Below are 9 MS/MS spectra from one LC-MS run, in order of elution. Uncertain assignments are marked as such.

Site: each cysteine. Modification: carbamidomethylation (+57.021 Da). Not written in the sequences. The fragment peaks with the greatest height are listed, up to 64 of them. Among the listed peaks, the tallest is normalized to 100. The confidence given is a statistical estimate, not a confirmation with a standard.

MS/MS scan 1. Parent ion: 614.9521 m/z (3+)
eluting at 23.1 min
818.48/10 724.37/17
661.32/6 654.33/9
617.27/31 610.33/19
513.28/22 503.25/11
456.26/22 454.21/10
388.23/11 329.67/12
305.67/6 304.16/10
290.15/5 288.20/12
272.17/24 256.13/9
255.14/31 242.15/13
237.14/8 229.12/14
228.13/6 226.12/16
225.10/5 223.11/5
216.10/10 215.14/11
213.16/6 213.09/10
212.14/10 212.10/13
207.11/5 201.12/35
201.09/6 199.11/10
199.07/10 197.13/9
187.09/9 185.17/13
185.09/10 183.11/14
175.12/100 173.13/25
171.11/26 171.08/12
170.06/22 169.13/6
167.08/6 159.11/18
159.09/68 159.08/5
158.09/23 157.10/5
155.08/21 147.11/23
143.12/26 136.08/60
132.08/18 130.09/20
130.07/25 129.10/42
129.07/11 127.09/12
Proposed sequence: WTQM[Oxidation]LAGAEDGGPGPSPR
Estimated confidence: highly likely, 90%
Mods: oxidation on M4
Chemical formula: C78H119N23O27S
Precursor error: -1.2 ppm
Ions assigned: y1+ = 175.12, imm. W = 159.09, y2-NH3+ = 255.14, y2+ = 272.17, y1-NH3+ = 158.09, y5+ = 513.28, y4+ = 456.26, y6+ = 610.33, y8+ = 724.37, int. LAG = 242.15, int. GGP = 212.10, y6++ = 305.67

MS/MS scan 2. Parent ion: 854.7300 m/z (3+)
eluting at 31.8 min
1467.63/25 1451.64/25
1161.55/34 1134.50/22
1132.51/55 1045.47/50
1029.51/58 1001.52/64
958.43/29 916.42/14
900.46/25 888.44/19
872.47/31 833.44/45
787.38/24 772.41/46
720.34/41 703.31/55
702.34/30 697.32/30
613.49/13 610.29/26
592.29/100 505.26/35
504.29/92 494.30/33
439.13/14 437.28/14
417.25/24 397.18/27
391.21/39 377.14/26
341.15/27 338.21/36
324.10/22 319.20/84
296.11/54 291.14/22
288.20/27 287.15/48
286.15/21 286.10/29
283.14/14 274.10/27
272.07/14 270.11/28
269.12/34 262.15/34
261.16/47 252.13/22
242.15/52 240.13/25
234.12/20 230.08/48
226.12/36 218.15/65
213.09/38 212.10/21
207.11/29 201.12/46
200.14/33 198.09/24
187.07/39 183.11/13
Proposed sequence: ISFRPGNQECYDNFLQSGETAK selected as M+1
Estimated confidence: highly likely, 90%
Mods: only the fixed ones
Chemical formula: C110H165N31O38S
Ions assigned: y6+ = 592.29, b4+ = 504.29, y3+ = 319.20, y2+ = 218.15, a9+ = 1001.52, b9+ = 1029.51, b7+ = 772.41, b2+ = 201.12, y8+ = 833.44, int. SFR = 391.21, y5+ = 505.26, int. PGN = 269.12, y2-H2O+ = 200.14, a8+ = 872.47, y7-H2O+ = 702.34, int. PGNQ = 397.18, int. SGE = 274.10, int. DNF = 377.14, b8+ = 900.46, b12+ = 1467.63, int. CYD = 439.13, b2-H2O+ = 183.11

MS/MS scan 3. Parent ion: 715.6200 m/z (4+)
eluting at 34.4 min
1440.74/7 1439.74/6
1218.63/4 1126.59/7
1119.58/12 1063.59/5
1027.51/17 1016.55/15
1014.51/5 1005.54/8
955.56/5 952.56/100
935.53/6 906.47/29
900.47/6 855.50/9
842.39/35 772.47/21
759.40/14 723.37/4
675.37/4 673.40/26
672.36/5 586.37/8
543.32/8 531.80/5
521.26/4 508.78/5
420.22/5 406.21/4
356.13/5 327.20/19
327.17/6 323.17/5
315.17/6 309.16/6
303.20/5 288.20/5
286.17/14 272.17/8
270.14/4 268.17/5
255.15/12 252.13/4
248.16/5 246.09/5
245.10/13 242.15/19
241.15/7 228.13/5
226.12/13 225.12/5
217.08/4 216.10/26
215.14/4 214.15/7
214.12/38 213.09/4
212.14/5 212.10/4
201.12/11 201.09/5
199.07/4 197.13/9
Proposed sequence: NVIVNMEPPPQTVAELVGKPSHQMSR selected as M+1
Estimated confidence: highly likely, 85%
Mods: none
Chemical formula: C123H204N36O38S2
Ions assigned: b2+ = 214.12, y7+ = 842.39, b3+ = 327.20, y9+ = 1027.51, y13+ isotope = 1440.74, y13+ = 1439.74, y4+ = 521.26

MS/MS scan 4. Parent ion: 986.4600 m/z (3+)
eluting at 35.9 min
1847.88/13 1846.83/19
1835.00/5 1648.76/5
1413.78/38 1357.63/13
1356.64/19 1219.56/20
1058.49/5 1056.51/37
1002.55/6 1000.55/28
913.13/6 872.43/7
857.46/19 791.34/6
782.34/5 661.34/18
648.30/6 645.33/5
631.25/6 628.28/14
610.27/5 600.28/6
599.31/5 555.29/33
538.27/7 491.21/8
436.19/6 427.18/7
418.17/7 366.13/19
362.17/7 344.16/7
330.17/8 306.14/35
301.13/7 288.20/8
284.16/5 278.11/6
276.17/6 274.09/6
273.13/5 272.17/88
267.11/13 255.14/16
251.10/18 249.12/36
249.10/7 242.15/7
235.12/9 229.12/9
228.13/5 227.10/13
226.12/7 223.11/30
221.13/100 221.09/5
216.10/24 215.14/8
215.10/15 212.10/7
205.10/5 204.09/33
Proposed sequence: TFGYNTIDVVPTYEHYANSTQPGEPR selected as M+1
Estimated confidence: more likely than not, 65%
Other possibilities: TFGYN[Deamidated]TIDVVPTYEHYANSTQPGEPR - less likely, 25%
The 1 Da shift has two readings: isotope or deamidation.
Ions assigned (best match): a2+ = 221.13, y2+ = 272.17, y10+ = 1056.51, b2+ = 249.12, b3+ = 306.14, y5+ = 555.29, int. NT = 216.10, y11+ = 1219.56, y16+ = 1846.83, y12+ = 1356.64, y2-NH3+ = 255.14, int. DV = 215.10, int. PTYEH = 628.28, int. EH = 267.11, int. EP = 227.10, int. ID = 229.12, int. TID = 330.17, int. TI = 215.14, int. PTYE = 491.21, int. QP = 226.12, int. PTY = 362.17, y5-NH3+ = 538.27, int. EH-H2O = 249.10, int. PTY-H2O = 344.16, int. YN = 278.11, int. PTYEHY = 791.34, int. GY = 221.09, int. FG = 205.10

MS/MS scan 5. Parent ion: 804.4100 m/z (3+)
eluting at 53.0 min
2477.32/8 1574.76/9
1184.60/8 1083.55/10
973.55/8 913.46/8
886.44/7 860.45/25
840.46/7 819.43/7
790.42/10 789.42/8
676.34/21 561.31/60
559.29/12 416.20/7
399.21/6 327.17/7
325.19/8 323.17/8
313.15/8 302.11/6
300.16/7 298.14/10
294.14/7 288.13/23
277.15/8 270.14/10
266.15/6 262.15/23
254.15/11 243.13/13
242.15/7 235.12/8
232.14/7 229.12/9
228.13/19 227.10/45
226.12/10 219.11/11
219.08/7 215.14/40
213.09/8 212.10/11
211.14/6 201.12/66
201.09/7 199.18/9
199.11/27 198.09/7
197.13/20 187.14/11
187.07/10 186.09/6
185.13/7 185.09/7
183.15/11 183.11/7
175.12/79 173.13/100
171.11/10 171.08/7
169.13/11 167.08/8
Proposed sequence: TVFASISMVGPSM[Oxidation]NLALDWISR
Estimated confidence: about even, 50%
Other possibilities: TVFASISM[Oxidation]VGPSMNLALDWISR - about even, 40%
The peaks do not settle the modification site.
Ions assigned (best match): a2+ = 173.13, y1+ = 175.12, b2+ = 201.12, y4+ = 561.31, y7+ = 860.45, int. MVG = 288.13, y2+ = 262.15, y5+ = 676.34, int. NL = 228.13, int. VGP = 254.15, int. FA = 219.11, int. LD = 229.12, int. PS-H2O = 167.08, y6+ = 789.42, y8+ = 973.55, int. PS = 185.09, int. LA = 185.13, int. SM = 219.08, b2-H2O+ = 183.11, int. ALD = 300.16, int. DW = 302.11

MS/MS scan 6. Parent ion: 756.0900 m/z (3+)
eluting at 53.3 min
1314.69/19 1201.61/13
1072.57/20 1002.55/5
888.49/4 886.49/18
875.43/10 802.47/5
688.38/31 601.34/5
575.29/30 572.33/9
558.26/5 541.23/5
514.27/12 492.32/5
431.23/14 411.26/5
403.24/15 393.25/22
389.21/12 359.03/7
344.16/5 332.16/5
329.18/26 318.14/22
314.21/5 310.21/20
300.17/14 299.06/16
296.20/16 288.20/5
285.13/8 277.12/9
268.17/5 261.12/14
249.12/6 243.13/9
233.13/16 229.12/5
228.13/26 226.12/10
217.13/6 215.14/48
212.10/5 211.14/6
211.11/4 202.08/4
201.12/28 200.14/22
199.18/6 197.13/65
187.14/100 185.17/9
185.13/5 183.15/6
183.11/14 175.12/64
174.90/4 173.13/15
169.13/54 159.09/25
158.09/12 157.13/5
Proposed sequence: TLN[Deamidated]IPVLTVIEWSQVHFLR
Estimated confidence: about even, 60%
Other possibilities: TLNIPVLTVIEWSQVHFLR selected as M+1 - less likely, 25%
The 1 Da shift has two readings: isotope or deamidation.
Ions assigned (best match): a2+ = 187.14, b2-H2O+ = 197.13, y1+ = 175.12, b2+ = 215.14, imm. W = 159.09, y8+ = 1072.57, int. IPV = 310.21, y10+ = 1314.69, y7+ = 886.49, int. VLT-H2O = 296.20, y9+ = 1201.61, y1-NH3+ = 158.09, y4+ = 572.33, int. VLT = 314.21, y2+ = 288.20, int. PVLT = 411.26

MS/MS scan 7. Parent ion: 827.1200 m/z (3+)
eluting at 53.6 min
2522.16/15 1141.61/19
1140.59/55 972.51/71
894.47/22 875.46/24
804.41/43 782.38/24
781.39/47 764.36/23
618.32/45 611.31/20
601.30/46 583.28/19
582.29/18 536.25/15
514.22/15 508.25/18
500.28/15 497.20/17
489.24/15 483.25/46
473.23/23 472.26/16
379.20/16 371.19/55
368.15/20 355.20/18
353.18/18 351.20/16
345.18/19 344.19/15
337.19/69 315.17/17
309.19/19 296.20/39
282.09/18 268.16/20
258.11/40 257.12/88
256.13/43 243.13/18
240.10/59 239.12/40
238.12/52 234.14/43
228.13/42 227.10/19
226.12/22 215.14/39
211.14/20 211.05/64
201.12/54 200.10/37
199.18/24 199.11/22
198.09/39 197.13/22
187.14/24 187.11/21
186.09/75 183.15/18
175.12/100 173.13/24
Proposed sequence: NAAQELATLLLSLPAPASVQQQSK selected as M+1
Estimated confidence: highly likely, 90%
Mods: none
Chemical formula: C108H184N30O36
Ions assigned: b3+ = 257.12, b2+ = 186.09, y9+ = 972.51, int. PAPA = 337.19, b3-NH3+ = 240.10, y11+ = 1140.59, int. QEL = 371.19, int. PAS-H2O = 238.12, b8-H2O+ = 781.39, int. PASVQ = 483.25, y5-NH3+ = 601.30, y5+ = 618.32, int. PAS = 256.13, y2+ = 234.14, y7+ = 804.41, b3-H2O+ = 239.12, y8+ = 875.46, b8-NH3+ = 782.38, y4-NH3+ = 473.23, b9-H2O+ = 894.47, b4-NH3+ = 368.15, y3-NH3+ = 345.18, int. PASV = 355.20, int. QEL-H2O = 353.18, int. SVQ = 315.17, b5-NH3+ = 497.20, y4-H2O+ = 472.26, b5+ = 514.22, y3-H2O+ = 344.19

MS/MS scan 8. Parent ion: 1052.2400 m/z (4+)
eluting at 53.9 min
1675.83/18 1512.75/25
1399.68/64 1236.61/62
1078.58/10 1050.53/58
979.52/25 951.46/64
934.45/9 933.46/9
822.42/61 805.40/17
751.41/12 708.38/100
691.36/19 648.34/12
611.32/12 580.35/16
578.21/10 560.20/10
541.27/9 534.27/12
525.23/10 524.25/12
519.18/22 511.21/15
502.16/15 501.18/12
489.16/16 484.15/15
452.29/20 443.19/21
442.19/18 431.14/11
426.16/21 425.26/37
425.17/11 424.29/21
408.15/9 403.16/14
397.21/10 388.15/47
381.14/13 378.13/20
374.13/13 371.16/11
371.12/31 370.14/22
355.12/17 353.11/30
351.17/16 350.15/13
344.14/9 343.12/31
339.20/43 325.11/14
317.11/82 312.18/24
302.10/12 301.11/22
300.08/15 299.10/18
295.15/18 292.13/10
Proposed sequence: SNDAMVPIAGIQN[Deamidated]GLDVEFDDAEQYIYWVENPGEIHR
Estimated confidence: more likely than not, 65%
Other possibilities: SNDAMVPIAGIQNGLDVEFDDAEQYIYWVENPGEIHR selected as M+1 - less likely, 10%; SNDAMVPIAGIQ[Deamidated]NGLDVEFDDAEQYIYWVENPGEIHR - less likely, 10%; SNDAMVPIAGIQNGLDVEFDDAEQ[Deamidated]YIYWVENPGEIHR - less likely, 5%
Ions assigned (best match): y6+ = 708.38, b3+ = 317.11, y8+ = 951.46, y11+ = 1399.68, y10+ = 1236.61, y7+ = 822.42, y9+ = 1050.53, b4+ = 388.15, int. PIAG = 339.20, y3+ = 425.26, b4-NH3+ = 371.12, y12+ = 1512.75, y2+ = 312.18, int. NDA = 301.11, b4-H2O+ = 370.14, b5+ = 519.18, int. FDD = 378.13, int. PIAGI = 452.29, y6-NH3+ = 691.36, b3-H2O+ = 299.10, y13+ = 1675.83, y2-NH3+ = 295.15, y7-NH3+ = 805.40, int. PIAGIQ = 580.35, b3-NH3+ = 300.08, b5-NH3+ = 502.16, int. YW = 350.15, int. DDA = 302.10, int. PGEIH = 534.27, b5-H2O+ = 501.18, y5+ = 611.32, int. DDAE = 431.14, int. PGEI = 397.21, int. QY = 292.13, int. DVE = 344.14, y8-H2O+ = 933.46

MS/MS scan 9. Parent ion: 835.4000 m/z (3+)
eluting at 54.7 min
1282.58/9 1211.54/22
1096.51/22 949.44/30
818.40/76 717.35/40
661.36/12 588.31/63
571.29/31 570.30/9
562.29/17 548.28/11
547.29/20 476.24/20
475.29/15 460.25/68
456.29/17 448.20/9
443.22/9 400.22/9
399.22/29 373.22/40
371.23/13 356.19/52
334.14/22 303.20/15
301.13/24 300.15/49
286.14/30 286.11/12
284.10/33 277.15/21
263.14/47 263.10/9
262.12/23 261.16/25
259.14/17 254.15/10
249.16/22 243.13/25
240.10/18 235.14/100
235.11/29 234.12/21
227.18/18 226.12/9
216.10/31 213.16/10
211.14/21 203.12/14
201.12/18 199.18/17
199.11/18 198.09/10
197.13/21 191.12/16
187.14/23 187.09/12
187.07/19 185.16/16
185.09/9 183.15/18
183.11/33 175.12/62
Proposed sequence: YVVGELIWNFADFMTEQSPTR selected as M+1
Estimated confidence: about even, 45%
Other possibilities: YVVGELIWN[Deamidated]FADFMTEQSPTR - about even, 45%
The 1 Da shift has two readings: isotope or deamidation.
Ions assigned (best match): a2+ = 235.14, y7+ = 818.40, y4+ = 460.25, y5+ = 588.31, y1+ = 175.12, y3-NH3+ = 356.19, int. GEL = 300.15, b2+ = 263.14, y3+ = 373.22, y6+ = 717.35, int. QS = 216.10, y5-NH3+ = 571.29, int. VGE = 286.14, y8+ = 949.44, int. VGEL = 399.22, int. DF-CO = 235.11, int. EL = 243.13, int. WN = 301.13, int. NF = 262.12, y9+ = 1096.51, y10+ = 1211.54, int. FAD = 334.14, int. NF-CO = 234.12, int. GE = 187.07, int. LI = 227.18, int. PT = 199.11, int. LI-CO = 199.18, y2-NH3+ = 259.14, int. QS-H2O = 198.09, int. WNF = 448.20, y11+ = 1282.58, y4-NH3+ = 443.22, y5-H2O+ = 570.30, int. DF = 263.10, int. SP = 185.09

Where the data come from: The sample analysed here came from Homo sapiens. Conditions of this sample: material: urinary exosomes. Proteins were digested with trypsin. For these spectra the fragmentation method was HCD.